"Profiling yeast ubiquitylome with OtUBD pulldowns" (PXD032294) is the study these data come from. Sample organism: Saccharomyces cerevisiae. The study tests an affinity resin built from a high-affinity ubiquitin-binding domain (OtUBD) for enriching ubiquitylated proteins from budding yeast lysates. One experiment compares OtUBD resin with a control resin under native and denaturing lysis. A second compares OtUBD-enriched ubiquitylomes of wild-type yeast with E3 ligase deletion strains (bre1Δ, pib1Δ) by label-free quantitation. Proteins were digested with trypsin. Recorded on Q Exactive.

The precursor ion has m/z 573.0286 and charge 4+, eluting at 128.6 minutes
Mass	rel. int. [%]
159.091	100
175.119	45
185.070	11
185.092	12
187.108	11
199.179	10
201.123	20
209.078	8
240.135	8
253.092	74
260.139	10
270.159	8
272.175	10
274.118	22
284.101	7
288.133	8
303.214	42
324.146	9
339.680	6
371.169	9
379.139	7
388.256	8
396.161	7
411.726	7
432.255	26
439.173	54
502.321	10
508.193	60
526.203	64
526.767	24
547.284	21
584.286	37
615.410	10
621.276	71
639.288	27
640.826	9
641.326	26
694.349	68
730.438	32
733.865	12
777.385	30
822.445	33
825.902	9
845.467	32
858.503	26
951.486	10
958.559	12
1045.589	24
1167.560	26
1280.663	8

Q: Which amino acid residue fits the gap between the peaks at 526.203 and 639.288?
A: That is a gap of 113.085, so it matches leucine or isoleucine (L/I) (residue mass 113.084).

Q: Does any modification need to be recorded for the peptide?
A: No modifications to list.

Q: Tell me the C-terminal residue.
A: Arginine, i.e. R.

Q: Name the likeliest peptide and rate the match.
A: DHWSIPSWIDTEKFDEKR (99%)

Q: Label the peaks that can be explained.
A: 175.12 = y1, 303.21 = y2, 432.26 = y3, 547.28 = y4, 694.35 = y5, 822.45 = y6, 411.73 = y6++, 951.49 = y7, 526.77 = y8++, 1167.56 = y9, 584.29 = y9++, 640.83 = y10++, 733.87 = y11++, 777.39 = y12++, 825.90 = y13++, 253.09 = b2, 439.17 = b3, 526.20 = b4, 639.29 = b5, 508.19 = b4-H2O, 621.28 = b5-H2O, 185.09 = int PS, 201.12 = int SI, 274.12 = int WS, 324.15 = int HW, 371.17 = int PSW, 159.09 = imm W

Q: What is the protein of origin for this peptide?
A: Probable mannosyltransferase KTR3 (KTR3, P38130), residues 153 to 170.

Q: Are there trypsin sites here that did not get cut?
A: 2, C-terminal to K13 and K17.

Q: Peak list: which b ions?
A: b2, b3, b4 and b5.